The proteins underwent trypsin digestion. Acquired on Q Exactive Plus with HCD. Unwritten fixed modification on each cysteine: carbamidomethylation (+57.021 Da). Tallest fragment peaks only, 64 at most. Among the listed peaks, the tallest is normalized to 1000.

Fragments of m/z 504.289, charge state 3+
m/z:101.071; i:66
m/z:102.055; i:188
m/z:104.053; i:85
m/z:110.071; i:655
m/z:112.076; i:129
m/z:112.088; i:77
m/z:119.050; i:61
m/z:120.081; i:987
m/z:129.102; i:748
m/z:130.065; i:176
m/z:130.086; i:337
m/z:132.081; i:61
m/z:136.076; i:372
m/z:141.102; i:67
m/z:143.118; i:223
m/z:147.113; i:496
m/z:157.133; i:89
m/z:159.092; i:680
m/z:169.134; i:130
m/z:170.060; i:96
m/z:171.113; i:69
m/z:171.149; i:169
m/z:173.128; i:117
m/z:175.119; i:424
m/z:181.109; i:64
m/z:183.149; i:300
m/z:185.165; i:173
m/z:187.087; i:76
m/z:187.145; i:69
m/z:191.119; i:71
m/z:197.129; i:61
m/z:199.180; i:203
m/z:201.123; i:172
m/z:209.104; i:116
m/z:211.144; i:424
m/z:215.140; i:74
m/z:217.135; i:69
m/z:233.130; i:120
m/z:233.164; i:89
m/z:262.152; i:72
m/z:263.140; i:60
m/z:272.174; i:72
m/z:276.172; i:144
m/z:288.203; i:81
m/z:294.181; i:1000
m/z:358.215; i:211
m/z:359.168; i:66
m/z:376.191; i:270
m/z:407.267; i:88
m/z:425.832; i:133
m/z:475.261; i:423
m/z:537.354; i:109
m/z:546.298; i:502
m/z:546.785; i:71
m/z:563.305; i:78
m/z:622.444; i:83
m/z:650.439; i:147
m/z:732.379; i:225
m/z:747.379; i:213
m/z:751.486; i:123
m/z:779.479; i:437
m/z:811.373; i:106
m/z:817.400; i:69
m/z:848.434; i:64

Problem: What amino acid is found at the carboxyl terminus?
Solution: Arginine [R].

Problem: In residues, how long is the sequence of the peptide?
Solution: Number of residues: 13.

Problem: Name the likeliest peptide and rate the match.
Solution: VLRPALEWAVSNR, almost certain, 99%

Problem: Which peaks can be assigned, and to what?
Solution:
175.119 → y1
376.191 → y3
475.261 → y4
546.298 → y5
732.379 → y6
537.354 → b5
650.439 → b6
779.479 → b7
359.168 → y3-NH3
185.165 → a2
622.444 → a6
751.486 → a7
102.055 → imm E
112.088 → imm R-NH3
159.092 → imm W

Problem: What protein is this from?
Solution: E3 ubiquitin-protein transferase RMND5A (RMND5A, Q9H871), residues 168 to 180.